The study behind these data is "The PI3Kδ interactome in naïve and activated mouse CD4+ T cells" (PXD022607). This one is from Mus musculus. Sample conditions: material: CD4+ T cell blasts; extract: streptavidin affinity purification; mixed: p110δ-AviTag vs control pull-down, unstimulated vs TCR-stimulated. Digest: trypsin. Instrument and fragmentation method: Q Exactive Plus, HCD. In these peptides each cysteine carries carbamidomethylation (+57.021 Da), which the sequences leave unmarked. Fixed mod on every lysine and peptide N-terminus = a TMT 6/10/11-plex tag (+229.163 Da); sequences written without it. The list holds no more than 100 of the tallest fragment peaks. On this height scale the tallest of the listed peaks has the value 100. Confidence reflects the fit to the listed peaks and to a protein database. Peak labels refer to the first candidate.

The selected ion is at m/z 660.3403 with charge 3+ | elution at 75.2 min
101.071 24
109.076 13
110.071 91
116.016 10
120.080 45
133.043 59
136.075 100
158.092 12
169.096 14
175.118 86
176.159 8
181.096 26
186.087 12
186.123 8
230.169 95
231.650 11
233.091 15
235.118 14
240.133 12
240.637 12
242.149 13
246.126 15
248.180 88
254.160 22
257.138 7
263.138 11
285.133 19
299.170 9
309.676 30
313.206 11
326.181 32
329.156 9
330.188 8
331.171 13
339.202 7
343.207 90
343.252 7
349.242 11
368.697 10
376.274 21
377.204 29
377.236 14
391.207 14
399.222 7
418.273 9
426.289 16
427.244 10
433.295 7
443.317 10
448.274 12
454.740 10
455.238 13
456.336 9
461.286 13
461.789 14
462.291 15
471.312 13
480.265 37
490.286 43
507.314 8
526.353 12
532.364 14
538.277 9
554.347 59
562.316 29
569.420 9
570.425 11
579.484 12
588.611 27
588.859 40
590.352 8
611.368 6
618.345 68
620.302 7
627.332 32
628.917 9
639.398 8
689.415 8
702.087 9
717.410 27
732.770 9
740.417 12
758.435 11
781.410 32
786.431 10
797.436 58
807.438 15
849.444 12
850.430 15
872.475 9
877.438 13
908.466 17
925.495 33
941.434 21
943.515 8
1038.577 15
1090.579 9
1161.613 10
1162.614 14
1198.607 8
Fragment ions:
175.118,y1 +R
343.207,y3 +PA
480.265,y4 +H
240.637,y4++
627.332,y5 +F
740.417,y6 +L
797.436,y7 +G
399.222,y7++
925.495,y8 +Q
1038.577,y9 +L
1198.607,y10 +C
377.204,b1 +M(ox)
490.286,b2 +L
618.345,b3 +Q
781.410,b4 +Y
941.434,b5 +C
158.092,y1-NH3
326.181,y3-NH3
908.466,y8-NH3
454.740,y8-NH3++
426.289,b2-CH4SO
554.347,b3-CH4SO
717.410,b4-CH4SO
877.438,b5-CH4SO
462.291,a2
590.352,a3
169.096,internal-PA
186.087,internal-QG
235.118,internal-HP
242.149,internal-LQ
257.138,internal-FH-CO
285.133,internal-FH
299.170,internal-LQG
455.238,internal-GLFH
101.071,imm(Q)
110.071,imm(H)
120.080,imm(F)
133.043,imm(C(cam))
136.075,imm(Y)
230.169,intact tag
Peptide matches: {"M(ox)LQYCLQGLFHPAR": "99%"}
Formula: C86[13C]4H140N23[15N]O22S2; Calculated mass: 1978.0120 Da; Bonds covered: 12 of 13; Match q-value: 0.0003; Protein: Splicing factor 3B subunit 1 (Sf3b1, Q99NB9); Residues: 1246-1259; Species: Mus musculus; Neutral mass: 1977.999 Da; Residues the ladder does not order: P12-A13